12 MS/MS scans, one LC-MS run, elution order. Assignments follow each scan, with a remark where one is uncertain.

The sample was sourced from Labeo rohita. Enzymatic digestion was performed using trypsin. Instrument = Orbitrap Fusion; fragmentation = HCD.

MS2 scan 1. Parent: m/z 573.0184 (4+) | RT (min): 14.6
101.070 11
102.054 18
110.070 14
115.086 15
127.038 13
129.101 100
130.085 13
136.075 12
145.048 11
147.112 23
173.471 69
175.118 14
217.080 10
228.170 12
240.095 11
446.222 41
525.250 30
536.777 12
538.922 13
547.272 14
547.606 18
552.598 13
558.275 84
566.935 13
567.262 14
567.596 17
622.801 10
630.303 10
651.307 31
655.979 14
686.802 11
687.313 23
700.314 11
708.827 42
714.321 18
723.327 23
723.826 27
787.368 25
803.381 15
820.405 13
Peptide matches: no reliable match
Observed mass: 2288.044 Da

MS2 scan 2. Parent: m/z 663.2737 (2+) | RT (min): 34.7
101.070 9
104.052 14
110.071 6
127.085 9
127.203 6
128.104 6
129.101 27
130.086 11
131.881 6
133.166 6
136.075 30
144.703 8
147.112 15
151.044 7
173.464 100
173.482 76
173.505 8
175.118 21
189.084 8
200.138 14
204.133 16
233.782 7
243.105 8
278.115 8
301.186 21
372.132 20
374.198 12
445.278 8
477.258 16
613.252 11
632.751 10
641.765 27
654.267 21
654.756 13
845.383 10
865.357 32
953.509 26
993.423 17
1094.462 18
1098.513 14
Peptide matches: no confident match
Observed mass: 1324.533 Da

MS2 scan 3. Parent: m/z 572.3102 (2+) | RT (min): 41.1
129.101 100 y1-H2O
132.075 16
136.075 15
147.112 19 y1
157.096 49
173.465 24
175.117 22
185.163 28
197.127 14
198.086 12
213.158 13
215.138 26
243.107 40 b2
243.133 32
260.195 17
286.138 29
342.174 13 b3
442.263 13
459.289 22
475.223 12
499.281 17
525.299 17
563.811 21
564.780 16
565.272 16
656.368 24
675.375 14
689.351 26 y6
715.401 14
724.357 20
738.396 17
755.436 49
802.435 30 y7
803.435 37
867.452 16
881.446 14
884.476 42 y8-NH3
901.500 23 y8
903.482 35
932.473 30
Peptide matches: {"QNVLRSSPDK": "70%", "something unlisted": "30%"}
Observed mass: 1142.606 Da

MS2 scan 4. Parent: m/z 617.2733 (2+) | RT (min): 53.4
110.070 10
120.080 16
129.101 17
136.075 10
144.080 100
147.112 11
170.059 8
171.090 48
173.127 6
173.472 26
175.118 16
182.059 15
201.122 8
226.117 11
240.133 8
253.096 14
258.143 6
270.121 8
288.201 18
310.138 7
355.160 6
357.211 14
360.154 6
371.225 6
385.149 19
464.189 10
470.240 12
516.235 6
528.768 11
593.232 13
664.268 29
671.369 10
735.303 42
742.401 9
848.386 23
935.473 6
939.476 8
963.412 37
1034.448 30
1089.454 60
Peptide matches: no peptide assigned
Observed mass: 1232.532 Da

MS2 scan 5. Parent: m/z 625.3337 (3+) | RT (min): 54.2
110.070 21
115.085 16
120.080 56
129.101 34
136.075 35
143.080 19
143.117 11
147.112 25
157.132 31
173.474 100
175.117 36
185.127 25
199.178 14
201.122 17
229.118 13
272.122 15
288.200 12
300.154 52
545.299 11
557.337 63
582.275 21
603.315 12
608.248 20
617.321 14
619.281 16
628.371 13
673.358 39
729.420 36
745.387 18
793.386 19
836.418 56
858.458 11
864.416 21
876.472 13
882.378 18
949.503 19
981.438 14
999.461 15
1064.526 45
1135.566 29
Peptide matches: no peptide assigned
Observed mass: 1872.979 Da

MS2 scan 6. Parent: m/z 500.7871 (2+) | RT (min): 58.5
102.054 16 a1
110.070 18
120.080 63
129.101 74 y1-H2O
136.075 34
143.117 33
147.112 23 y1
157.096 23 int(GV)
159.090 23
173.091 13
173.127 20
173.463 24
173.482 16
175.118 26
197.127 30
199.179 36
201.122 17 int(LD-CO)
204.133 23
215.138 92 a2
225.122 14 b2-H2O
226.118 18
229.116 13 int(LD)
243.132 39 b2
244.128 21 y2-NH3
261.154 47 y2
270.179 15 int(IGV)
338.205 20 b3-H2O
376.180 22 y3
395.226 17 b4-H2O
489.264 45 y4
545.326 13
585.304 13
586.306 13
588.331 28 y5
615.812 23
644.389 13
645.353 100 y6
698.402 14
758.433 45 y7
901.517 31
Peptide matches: {"ELIGVLDNK": "99%"}
Matched intensity: 57%; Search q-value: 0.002; Observed mass: 999.560 Da

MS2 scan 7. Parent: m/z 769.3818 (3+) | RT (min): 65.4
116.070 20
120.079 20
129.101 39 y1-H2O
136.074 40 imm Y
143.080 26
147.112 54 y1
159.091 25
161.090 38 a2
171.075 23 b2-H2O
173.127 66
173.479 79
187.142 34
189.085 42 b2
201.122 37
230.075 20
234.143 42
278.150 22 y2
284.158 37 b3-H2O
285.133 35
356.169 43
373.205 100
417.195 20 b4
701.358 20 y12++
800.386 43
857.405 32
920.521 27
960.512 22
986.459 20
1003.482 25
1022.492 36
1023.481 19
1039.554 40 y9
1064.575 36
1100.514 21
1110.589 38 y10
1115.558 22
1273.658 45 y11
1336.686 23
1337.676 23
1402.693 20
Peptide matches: {"STLDNSSTVQYAGNVHQLLMK": "90%"}
Matched intensity: 33%; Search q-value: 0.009; Observed mass: 2305.124 Da

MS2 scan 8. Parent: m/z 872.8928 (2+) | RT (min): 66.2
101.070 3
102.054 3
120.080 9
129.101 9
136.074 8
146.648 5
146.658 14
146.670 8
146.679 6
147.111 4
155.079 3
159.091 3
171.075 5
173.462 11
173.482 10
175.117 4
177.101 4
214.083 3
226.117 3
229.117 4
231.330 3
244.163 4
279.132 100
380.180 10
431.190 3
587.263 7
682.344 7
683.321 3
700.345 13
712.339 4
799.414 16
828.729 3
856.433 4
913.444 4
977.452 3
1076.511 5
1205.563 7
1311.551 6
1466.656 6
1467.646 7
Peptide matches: none found
Observed mass: 1743.771 Da

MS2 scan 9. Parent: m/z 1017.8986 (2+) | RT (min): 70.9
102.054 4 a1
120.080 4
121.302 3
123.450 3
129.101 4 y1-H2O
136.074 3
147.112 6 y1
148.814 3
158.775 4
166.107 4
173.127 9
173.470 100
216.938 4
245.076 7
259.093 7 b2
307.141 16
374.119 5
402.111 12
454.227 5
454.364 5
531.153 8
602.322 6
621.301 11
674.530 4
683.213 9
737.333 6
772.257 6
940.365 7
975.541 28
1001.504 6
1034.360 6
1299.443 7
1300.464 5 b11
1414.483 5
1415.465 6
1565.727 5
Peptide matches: {"EEASEEHTEEESEEQDK": "60%", "something unlisted": "40%"}
Observed mass: 2033.783 Da

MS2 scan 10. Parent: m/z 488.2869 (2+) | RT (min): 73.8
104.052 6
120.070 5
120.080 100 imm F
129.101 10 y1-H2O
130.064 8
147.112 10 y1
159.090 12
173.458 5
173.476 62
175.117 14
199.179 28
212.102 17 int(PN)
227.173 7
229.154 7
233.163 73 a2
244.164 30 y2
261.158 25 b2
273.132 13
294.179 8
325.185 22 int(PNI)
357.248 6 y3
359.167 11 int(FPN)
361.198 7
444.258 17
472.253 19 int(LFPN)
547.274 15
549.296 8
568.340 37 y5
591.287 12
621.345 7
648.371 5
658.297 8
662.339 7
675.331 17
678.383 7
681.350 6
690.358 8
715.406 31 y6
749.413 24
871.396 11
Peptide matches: {"FLFPNIPK": "80%", "something unlisted": "20%"}
Observed mass: 974.559 Da

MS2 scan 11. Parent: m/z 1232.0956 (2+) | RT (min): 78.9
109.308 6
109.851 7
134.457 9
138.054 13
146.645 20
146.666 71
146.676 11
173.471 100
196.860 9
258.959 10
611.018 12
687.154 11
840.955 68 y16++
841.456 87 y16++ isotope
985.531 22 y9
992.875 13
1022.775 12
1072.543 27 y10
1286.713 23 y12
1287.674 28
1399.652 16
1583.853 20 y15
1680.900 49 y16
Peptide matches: {"SDEYGC[+57.0215]APPTVTISPEESIIAAR": "60%", "something unlisted": "40%"}
Observed mass: 2462.177 Da

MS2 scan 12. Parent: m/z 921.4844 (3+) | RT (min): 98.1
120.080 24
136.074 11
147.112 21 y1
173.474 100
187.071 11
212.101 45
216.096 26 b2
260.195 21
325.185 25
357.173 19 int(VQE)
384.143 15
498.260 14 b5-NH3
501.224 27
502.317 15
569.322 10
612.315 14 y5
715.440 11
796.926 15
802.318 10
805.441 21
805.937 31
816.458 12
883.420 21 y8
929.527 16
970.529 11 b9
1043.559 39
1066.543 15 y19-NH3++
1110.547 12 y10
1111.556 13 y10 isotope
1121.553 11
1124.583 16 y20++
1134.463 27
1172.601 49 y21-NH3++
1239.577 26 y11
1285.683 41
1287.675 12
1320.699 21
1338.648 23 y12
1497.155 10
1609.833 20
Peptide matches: {"QSSVIVQEVIQNVVENLAEAHAEQK": "90%"}
Matched intensity: 32%; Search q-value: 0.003; Observed mass: 2761.431 Da